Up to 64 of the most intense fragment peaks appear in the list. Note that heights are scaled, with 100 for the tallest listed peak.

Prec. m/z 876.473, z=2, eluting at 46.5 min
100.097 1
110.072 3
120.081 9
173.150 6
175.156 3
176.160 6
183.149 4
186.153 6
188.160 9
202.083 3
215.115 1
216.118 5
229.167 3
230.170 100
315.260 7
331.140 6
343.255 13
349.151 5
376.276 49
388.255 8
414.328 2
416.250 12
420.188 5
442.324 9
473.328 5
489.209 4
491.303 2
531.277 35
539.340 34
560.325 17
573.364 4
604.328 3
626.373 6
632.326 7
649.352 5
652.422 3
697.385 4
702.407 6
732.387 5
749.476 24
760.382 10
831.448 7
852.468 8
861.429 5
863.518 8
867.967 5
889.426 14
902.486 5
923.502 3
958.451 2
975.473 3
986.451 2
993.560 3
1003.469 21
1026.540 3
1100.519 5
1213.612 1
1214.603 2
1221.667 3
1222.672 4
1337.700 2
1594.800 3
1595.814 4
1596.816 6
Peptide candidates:
#1 (+229.16)-WDTQENPIYK(+229.16) - 99%
Modified residues: a TMT 6/10/11-plex tag on the N-terminus and a TMT 6/10/11-plex tag on K10
Calculated monoisotopic mass: 1750.9296 Da
Explained intensity: 64%
Bonds covered: 9 of 9
Measured neutral mass: 1750.931 Da
Annotated peaks:
  230.17 intact tag
  376.28 y1
  388.26 a1
  416.25 b1
  531.28 b2
  539.34 y2
  604.33 a3
  632.33 b3
  652.42 y3
  732.39 a4
  749.48 y4
  760.38 b4
  861.43 a5
  863.52 y5
  867.97 precursor-17^2
  889.43 b5
  975.47 a6
  986.45 b6-17
  1003.47 b6
  1100.52 b7
  1213.61 b8
  1221.67 y8
  1222.67 y8 isotope

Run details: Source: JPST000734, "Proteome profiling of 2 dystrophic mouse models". The sample comes from Mus musculus. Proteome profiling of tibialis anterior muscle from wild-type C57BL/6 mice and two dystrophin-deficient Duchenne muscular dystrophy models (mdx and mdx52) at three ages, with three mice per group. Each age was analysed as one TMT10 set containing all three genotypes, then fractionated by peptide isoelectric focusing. Conditions of this sample: strain: C57BL/6 background; material: tibialis anterior muscle; health: mixed: healthy and Duchenne muscular dystrophy models; time: 16 weeks of age; multiplexed genotypes: wild type, mdx, mdx52 (3 mice each); fraction: IEF fraction 37. The digestion used trypsin. Precursors were fragmented using HCD; instrument: Q Exactive.